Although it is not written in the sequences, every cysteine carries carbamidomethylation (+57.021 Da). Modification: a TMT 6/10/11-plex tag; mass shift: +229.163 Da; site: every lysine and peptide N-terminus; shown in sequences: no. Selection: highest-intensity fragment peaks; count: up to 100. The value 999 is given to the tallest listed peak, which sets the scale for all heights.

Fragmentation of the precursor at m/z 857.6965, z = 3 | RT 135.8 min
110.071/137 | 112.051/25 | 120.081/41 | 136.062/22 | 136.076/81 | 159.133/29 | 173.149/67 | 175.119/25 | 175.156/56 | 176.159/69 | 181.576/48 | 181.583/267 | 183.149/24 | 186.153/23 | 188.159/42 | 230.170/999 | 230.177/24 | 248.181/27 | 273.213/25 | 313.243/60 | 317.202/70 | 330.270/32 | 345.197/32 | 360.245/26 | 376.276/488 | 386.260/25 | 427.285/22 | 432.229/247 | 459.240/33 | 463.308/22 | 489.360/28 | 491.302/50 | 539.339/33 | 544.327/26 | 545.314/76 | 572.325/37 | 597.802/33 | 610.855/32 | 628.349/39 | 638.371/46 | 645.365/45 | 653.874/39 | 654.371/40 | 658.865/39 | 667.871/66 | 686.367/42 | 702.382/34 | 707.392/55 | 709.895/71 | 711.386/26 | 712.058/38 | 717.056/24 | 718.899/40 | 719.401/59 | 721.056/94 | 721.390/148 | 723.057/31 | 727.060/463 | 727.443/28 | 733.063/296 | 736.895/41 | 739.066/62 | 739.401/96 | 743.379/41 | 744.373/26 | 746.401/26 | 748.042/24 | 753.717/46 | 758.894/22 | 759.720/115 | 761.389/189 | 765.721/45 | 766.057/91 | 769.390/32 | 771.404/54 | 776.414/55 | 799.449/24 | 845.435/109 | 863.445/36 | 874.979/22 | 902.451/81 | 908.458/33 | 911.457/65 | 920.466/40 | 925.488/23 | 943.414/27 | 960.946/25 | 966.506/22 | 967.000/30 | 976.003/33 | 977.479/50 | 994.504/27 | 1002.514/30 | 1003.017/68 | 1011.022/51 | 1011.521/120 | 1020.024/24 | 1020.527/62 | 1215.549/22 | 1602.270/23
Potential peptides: {"SDLTDFS[Phospho]KS[Phospho]S[Phospho]S[Phospho]FDK": 0.99}
Mods: phosphorylation on S7, phosphorylation on S9, phosphorylation on S10 and phosphorylation on S11
Monoisotopic mass: 2570.0642 Da
Share of listed intensity explained: 35%
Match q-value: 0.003
Observed mass: 2570.068 Da
Order taken from the database: T4-D5, S7-S11
Explained peaks: whole tag at 230.170, y1 at 376.276, b2 at 432.229, b5 at 761.389, b3 at 545.314, b1 at 317.202, b8-H3PO4^2 at 667.871, y4-H3PO4 at 707.392, y2 at 491.302, b7-H3PO4 at 977.479, y3 at 638.371, b5-H2O at 743.379, immonium F at 120.081, b4-H2O at 628.349, b6 at 908.458

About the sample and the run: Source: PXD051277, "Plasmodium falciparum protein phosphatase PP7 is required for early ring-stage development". Sample source (organism): Plasmodium falciparum 3D7. Conditions of this sample: strain: 3D7 DiCre PP7-HA:loxP; material: schizonts (saponin-lysed parasite pellet); medium: RPMI 1640 with Albumax II in human erythrocytes; extract: SMOAC phosphopeptide enrichment, basic reversed-phase fractionation; tmt channels: vehicle (DMSO) vs rapamycin-induced PP7 disruption, 5 each; fraction: fraction 4. Proteolysis: trypsin. The fragmentation method was HCD, and the measurements were made on Orbitrap Eclipse.